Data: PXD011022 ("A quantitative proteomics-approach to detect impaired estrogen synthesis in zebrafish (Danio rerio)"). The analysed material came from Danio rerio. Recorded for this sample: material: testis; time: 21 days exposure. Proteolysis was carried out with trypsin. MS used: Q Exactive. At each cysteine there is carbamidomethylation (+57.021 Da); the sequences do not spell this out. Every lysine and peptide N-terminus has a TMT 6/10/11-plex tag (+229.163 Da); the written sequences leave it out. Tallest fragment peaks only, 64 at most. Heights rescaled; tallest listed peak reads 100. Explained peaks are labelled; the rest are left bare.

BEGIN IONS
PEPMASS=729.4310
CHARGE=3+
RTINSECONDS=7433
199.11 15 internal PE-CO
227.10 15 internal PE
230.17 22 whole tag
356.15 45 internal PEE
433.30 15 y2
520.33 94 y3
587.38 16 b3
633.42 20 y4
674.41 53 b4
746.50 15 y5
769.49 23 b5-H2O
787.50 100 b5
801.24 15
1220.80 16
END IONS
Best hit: IMLSLPEEVQALISGK
Confidence: strong
Close rivals: nothing close
Modified residues: only the fixed ones | Precursor mass error: -3.9 ppm | Bond coverage: 7 of 15 | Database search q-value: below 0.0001 | From protein: 26S proteasome non-ATPase regulatory subunit 11B (psmd11b, F1QGH9) | Taxon: Danio rerio | Precursor neutral mass: 2185.271 Da